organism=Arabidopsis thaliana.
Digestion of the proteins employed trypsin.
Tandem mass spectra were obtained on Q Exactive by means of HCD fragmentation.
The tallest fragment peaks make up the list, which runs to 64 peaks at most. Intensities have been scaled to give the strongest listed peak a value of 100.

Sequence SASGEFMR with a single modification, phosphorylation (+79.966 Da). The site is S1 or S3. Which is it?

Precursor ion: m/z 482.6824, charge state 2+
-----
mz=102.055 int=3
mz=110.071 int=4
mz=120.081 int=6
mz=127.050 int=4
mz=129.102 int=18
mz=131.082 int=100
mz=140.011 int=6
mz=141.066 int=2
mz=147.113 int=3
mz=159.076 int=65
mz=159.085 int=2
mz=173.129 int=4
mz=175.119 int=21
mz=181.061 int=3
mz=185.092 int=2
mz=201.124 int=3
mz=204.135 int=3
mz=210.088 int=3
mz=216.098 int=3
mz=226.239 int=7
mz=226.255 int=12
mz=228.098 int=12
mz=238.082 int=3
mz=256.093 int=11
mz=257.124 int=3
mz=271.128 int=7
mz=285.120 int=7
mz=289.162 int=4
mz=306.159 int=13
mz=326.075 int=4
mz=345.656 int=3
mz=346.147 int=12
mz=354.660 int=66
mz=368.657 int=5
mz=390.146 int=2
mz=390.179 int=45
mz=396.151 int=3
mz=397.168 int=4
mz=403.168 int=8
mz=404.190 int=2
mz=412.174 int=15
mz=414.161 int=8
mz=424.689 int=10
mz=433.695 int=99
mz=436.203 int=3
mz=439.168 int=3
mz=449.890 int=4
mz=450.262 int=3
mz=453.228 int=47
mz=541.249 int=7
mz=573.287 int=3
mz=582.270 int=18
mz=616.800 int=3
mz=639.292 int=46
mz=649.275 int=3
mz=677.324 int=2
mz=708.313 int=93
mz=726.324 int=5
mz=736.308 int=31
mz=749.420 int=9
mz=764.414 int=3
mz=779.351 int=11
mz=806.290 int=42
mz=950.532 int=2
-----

The site of modification is S3; the peptide is SAS[+79.9663]GEFMR. When tested against b2 at 159.076, y7++ at 439.168 and y6 at 806.290, the placement at S3 holds and the placement at S1 does not.

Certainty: high
Explained peaks:
102.055  imm. E
120.081  imm. F
131.082  a2
141.066  b2-H2O
159.076  b2
175.119  y1
228.098  b3-H3PO4
285.120  b4-H3PO4
306.159  y2
326.075  b3
354.660  y6-H3PO4++
390.179  y7-H3PO4++
414.161  b5-H3PO4
433.695  parent-H3PO4++
436.203  y3-NH3
439.168  y7++
453.228  y3
582.270  y4
639.292  y5
708.313  y6-H3PO4
779.351  y7-H3PO4
806.290  y6